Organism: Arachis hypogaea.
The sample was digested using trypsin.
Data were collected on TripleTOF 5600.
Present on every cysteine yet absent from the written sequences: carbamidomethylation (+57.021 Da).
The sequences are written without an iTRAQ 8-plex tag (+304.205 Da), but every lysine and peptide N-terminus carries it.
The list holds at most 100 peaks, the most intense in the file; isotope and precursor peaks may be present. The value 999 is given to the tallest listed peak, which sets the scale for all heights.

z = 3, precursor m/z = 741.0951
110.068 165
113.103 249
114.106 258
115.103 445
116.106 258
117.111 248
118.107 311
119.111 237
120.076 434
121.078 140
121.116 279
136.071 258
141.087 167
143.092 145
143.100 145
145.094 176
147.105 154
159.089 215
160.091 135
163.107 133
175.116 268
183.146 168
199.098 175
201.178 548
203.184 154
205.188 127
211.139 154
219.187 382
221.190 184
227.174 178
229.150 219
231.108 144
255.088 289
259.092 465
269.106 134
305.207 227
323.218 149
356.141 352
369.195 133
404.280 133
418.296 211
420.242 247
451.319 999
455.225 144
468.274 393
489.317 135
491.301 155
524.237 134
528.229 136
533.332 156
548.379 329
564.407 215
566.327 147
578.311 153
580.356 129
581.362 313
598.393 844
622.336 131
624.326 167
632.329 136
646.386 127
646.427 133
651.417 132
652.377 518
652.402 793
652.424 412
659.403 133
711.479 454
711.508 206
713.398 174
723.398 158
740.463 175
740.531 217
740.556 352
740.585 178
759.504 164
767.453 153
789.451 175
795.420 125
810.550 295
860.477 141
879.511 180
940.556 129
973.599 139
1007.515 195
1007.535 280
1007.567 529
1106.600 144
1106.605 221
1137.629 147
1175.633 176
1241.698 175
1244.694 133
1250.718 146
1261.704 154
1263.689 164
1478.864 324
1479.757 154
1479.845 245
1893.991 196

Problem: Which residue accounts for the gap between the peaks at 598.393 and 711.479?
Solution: For a gap of 113.086, the match is leucine or isoleucine (L/I), with residue mass 113.084.

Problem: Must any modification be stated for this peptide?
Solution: Negative.

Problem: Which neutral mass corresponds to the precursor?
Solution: Subtract 1.00728 from the m/z and multiply the result by 3: 2220.263 Da.

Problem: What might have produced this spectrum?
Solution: YLAPEEVSSMVLFK
Assignment confidence: very strong

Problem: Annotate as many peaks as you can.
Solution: 451.319 y1; 598.393 y2; 711.479 y3; 810.550 y4; 468.274 b1; 581.362 b2; 652.402 b3; 1007.535 b6; 1106.605 b7; 860.477 b5-H2O; 1175.633 b8-H2O; 113.103 reporter; 114.106 reporter; 115.103 reporter; 116.106 reporter; 117.111 reporter; 118.107 reporter; 119.111 reporter; 121.116 reporter

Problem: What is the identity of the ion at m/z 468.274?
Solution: You are looking at b1 at m/z 468.274, which corresponds to the first residue (Y), charge 1+.